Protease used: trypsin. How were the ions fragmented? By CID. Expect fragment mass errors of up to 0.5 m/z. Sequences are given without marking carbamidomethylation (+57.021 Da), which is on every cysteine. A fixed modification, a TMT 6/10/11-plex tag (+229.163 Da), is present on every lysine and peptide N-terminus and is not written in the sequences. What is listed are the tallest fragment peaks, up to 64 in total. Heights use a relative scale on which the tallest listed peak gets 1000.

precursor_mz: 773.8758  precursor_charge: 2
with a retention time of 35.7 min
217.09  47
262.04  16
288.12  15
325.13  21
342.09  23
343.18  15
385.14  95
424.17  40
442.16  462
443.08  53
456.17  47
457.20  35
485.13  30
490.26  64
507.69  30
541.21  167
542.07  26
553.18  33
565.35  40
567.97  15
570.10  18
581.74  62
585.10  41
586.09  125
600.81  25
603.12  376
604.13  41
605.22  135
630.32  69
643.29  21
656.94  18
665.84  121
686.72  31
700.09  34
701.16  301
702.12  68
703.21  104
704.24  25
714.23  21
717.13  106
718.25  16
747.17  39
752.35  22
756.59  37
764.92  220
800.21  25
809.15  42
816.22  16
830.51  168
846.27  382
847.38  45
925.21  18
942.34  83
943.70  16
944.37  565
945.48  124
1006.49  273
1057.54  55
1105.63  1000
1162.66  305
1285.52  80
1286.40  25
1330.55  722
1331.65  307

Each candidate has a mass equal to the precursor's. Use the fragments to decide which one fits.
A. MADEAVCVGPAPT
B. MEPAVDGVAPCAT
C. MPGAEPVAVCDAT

MADEAVCVGPAPT, listed as A.

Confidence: high
Peak identities:
217.09: y2
288.12: y3
385.14: y4
442.16: y5
541.21: y6
701.16: y7
800.21: y8
747.17: b5
846.27: b6
1006.49: b7
1105.63: b8
1162.66: b9
1330.55: b11
424.17: y5-H2O
764.92: precursor-H2O++
443.08: y5 isotope
542.07: y6 isotope
702.12: y7 isotope
847.38: b6 isotope
1331.65: b11 isotope